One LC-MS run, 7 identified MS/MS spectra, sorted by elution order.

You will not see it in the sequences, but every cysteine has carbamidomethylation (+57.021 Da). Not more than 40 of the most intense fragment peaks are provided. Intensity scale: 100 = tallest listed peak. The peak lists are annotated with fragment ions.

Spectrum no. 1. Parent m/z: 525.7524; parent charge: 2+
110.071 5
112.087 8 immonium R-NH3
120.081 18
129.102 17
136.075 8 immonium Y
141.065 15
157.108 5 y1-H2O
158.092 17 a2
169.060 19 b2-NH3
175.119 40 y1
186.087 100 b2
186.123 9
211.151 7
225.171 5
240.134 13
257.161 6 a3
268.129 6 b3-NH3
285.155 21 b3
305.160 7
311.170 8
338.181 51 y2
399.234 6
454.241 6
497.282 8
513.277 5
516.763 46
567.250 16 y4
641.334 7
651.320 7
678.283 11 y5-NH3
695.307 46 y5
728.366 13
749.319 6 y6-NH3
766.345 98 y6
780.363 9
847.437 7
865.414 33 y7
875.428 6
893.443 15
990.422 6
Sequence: ANVAQNDYR (firm)
Modified residues: none; Calculated mass: 1049.4890 Da; Intensity explained: 67%; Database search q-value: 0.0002; Protein match: Ras GTPase-activating-like protein IQGAP1 isoform X1 (LOC116297454, A0A6P8IA18)
Another precursor seems to contribute: RIENQSFR (2+, m/z 525.28): b3 399.23, b4 513.28, b5 641.33, y5 651.32, b6 728.37, y6 780.36, y7 893.44

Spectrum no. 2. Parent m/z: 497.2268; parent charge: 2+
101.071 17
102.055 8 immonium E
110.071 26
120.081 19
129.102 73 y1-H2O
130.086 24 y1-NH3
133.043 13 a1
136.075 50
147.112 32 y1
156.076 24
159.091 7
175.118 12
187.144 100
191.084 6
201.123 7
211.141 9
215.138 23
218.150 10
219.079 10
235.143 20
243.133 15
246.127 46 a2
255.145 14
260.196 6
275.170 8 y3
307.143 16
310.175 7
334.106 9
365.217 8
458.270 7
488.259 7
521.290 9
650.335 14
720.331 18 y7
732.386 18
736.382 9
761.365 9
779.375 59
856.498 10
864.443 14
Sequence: CIAMNEAGK (good)
Modified residues: only the fixed ones; Calculated mass: 992.4419 Da; Intensity explained: 28%; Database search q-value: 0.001; Protein match: Titin-like isoform X3 (LOC116288075, A0A6P8HDK5)

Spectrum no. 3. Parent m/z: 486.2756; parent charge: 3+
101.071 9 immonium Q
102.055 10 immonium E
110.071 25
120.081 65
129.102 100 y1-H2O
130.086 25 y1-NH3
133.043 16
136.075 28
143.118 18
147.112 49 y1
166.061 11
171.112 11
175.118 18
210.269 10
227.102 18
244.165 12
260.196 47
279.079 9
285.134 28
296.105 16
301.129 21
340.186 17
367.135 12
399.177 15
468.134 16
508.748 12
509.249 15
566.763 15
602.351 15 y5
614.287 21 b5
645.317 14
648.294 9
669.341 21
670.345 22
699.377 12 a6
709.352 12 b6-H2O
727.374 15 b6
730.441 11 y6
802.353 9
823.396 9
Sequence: REEAQIKLENVK (good)
Modified residues: none; Calculated mass: 1455.8045 Da; Intensity explained: 34%; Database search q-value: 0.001; Protein match: Vitellogenin-1-like isoform X1 (LOC116292966, A0A6P8HU09)

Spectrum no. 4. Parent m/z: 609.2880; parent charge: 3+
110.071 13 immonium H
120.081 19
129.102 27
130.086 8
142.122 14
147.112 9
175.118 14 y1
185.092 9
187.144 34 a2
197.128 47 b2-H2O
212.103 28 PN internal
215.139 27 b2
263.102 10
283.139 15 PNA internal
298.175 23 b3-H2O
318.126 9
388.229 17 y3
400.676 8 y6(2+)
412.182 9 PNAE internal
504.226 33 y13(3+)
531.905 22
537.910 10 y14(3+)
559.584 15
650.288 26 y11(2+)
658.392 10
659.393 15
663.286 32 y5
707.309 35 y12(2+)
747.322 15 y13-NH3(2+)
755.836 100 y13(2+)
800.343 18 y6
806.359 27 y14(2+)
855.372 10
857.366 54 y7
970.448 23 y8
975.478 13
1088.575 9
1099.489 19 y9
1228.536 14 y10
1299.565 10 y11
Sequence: ITTPNAEELGHCDNVR (firm)
Modified residues: only the fixed ones; Calculated mass: 1824.8425 Da; Intensity explained: 76%; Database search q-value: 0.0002; Protein match: T-complex protein 1 subunit theta (LOC116290694, A0A6P8HB09)

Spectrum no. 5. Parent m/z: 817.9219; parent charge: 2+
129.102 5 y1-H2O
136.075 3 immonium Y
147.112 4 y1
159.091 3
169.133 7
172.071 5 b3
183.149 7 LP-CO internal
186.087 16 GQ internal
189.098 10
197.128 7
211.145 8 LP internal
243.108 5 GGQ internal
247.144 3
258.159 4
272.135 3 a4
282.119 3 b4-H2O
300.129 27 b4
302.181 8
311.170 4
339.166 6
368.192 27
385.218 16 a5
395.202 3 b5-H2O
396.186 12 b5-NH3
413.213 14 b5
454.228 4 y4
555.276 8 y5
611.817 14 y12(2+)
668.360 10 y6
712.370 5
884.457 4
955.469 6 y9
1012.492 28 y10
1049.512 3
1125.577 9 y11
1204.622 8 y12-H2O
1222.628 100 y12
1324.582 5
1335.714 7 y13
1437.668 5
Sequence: GGGQLPLGGTELTSGYK (firm)
Modified residues: none; Calculated mass: 1633.8312 Da; Intensity explained: 76%; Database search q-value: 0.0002; Protein match: Uncharacterized protein LOC116291913 (LOC116291913, A0A6P8HGN3)

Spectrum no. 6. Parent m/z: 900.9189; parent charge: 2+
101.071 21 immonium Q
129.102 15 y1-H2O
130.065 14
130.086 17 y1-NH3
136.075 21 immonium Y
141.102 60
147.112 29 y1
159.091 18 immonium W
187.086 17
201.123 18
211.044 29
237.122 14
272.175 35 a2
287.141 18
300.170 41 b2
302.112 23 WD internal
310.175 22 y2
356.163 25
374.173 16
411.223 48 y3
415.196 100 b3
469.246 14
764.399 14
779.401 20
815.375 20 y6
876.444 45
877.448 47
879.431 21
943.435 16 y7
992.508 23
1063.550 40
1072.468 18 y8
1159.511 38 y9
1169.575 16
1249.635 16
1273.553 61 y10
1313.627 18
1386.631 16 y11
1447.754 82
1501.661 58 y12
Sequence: LWDLNSEQCMITYK (firm)
Modified residues: only the fixed ones; Calculated mass: 1799.8222 Da; Intensity explained: 52%; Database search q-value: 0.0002

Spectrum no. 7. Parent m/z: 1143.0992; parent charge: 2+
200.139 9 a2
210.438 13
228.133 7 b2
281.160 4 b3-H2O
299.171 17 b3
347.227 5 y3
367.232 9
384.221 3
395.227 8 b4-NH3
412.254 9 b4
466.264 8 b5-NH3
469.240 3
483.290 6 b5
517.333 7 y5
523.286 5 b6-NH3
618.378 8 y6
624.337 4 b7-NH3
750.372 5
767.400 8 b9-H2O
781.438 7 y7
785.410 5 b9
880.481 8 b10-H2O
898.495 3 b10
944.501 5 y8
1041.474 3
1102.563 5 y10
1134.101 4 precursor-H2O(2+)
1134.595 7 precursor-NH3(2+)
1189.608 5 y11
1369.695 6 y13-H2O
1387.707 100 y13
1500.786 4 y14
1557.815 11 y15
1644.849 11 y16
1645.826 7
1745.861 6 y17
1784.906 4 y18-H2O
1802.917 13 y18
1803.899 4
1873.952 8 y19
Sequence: QVALAGTSGIPTSGTYYTGLSLK (good)
Modified residues: none; Calculated mass: 2284.1951 Da; Intensity explained: 87%; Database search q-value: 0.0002; Protein match: Lymphotoxin-alpha-like (LOC116291881, A0A6P8HGK8)

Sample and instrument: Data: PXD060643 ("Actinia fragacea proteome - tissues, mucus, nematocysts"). The sample derives from Actinia fragacea. Sample conditions: material: nematocysts; extract: SDT buffer protein extract, trypsin digest. Enzymatic digestion was performed using trypsin. The mass spectrometer used for acquisition was Q Exactive HF.